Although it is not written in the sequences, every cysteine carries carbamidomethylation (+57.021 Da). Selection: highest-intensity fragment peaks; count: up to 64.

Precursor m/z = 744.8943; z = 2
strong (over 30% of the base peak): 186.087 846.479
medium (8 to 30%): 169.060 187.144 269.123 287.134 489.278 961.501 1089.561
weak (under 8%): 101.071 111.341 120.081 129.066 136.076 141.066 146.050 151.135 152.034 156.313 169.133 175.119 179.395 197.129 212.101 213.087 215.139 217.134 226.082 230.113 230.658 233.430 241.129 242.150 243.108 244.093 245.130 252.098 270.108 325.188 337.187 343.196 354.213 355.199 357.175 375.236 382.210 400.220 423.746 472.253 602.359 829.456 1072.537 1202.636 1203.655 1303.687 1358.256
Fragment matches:
y1	175.119
y3	375.236
y4	489.278
y5	602.359
y7	846.479
y7++	423.746
y8	961.501
y9	1089.561
y10	1202.636
y11	1303.687
b2	186.087
b3	287.134
b4	400.220
y4-NH3	472.253
y7-NH3	829.456
y9-NH3	1072.537
b2-NH3	169.060
b3-H2O	269.123
b3-NH3	270.108
b4-H2O	382.210
int(TL-CO)	187.144
int(TL-H2O)	197.129
int(QT-H2O)	212.101
int(DP)	213.087
int(TL)	215.139
int(PF-CO)	217.134
int(QT)	230.113
int(LQ)	242.150
int(QD)	244.093
int(PF)	245.130
int(QTL-H2O)	325.188
int(QTL)	343.196
int(LQD)	357.175
imm Q	101.071
imm F	120.081
Peptide candidates:
#1 GQTLQDPFLNSLR, confident
Modifications: none | Formula: C65H105N19O21 | Error: +0.5 ppm | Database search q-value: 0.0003 | Neutral mass: 1487.774 Da | Residues the ladder does not order: G1-Q2, P7-F8, S11-L12

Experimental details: Proteins were cut into peptides with trypsin. Measurements were performed with Q Exactive as the instrument. Charge deconvolution was applied to those fragments whose charge was readable.